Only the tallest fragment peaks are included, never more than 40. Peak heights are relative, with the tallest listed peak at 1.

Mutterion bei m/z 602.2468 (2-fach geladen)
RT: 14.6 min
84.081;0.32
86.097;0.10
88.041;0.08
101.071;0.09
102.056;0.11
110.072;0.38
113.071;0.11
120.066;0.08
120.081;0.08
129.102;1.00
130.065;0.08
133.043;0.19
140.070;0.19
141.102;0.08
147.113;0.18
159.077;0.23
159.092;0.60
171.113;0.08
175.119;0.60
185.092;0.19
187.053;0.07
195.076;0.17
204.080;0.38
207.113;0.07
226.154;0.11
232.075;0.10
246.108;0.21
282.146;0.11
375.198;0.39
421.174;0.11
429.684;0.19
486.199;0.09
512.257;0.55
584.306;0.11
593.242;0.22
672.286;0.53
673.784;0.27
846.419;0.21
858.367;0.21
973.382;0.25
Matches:
  ETDWC(cam)HAER (99%)
Mods: carbamidomethylation on C5; Molecular formula: C49H70N16O18S; Monoisotopic mass: 1202.4775 Da; Precursor mass error: +1.3 ppm; Backbone bonds with an ion: 6 of 8; From protein: Methyltransferase type 12 (MXAN_6004, Q1CZN4); Neutral mass: 1202.479 Da; Residues the ladder does not order: E1-T2, A7-E8
Marked peaks:
84.081;0.32 (unknown)
86.097;0.10 (unknown)
88.041;0.08 (unknown)
101.071;0.09 (unknown)
102.056;0.11 (a1)
110.072;0.38 (imm(H))
113.071;0.11 (unknown)
120.066;0.08 (unknown)
120.081;0.08 (unknown)
129.102;1.00 (unknown)
130.065;0.08 (unknown)
133.043;0.19 (imm(C(cam)))
140.070;0.19 (unknown)
141.102;0.08 (unknown)
147.113;0.18 (unknown)
159.077;0.23 (unknown)
159.092;0.60 (imm(W))
171.113;0.08 (unknown)
175.119;0.60 (y1)
185.092;0.19 (unknown)
187.053;0.07 (unknown)
195.076;0.17 (unknown)
204.080;0.38 (unknown)
207.113;0.07 (unknown)
226.154;0.11 (unknown)
232.075;0.10 (unknown)
246.108;0.21 (unknown)
282.146;0.11 (unknown)
375.198;0.39 (y3)
421.174;0.11 (y6-NH3++)
429.684;0.19 (y6++)
486.199;0.09 (unknown)
512.257;0.55 (y4)
584.306;0.11 (unknown)
593.242;0.22 (precursor-H2O++)
672.286;0.53 (y5)
673.784;0.27 (unknown)
846.419;0.21 (unknown)
858.367;0.21 (y6)
973.382;0.25 (y7)

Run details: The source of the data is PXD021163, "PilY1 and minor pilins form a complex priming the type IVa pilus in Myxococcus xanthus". The specimen is from Myxococcus xanthus DK 1622. Conditions of this sample: strain: DK1622 derivative. Digestion enzyme: trypsin. The instrument in this experiment was Q Exactive.